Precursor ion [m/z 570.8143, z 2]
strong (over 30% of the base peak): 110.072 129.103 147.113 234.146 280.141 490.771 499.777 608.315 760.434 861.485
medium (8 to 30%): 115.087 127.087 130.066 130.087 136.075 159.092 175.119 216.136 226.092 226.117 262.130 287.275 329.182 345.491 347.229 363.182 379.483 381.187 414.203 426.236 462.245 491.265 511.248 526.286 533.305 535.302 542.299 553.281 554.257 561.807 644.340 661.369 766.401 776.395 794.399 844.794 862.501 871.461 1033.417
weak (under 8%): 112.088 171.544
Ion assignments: immonium H 110.072, a(2) 115.087, y(1)-H2O 129.103, y(1)-NH3 130.087, y(1) 147.113, immonium W 159.092, y(2)-H2O 216.136, y(2) 234.146, b(3)-H2O 262.130, b(3) 280.141, internal TVQ 329.182, y(3) 347.229, b(4)-H2O 363.182, b(4) 381.187, b(5)-H2O 462.245, y(8)-H2O(2+) 490.771, y(8)-NH3(2+) 491.265, y(8)(2+) 499.777, y(9)-H2O(2+) 526.286, y(4) 533.305, y(9)(2+) 535.302, prec-H2O(2+) 561.807, b(6) 608.315, y(5)-NH3 644.340, y(5) 661.369, y(6) 760.434, a(7) 766.401, b(7)-H2O 776.395, b(7) 794.399, y(7) 861.485
Best match: AAHTVQWLSK
Confidence: confident
Precursor mass error: +4.6 ppm
Matched intensity: 79%
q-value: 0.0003

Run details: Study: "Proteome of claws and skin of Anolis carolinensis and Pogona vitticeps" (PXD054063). Species in the dataset: Anolis carolinensis and Pogona vitticeps. Tissue lysed in urea/thiourea/CHAPSO/DTT at 70 °C, homogenized, reduced, alkylated, SP3 bead cleanup, trypsin/LysC digestion, SPE; nano-LC Ultimate 3000 with Orbitrap Exploris 480 and FAIMS. Sample details: material: back skin. Cleaved with trypsin. MS/MS on Orbitrap Exploris 480, fragmentation by HCD.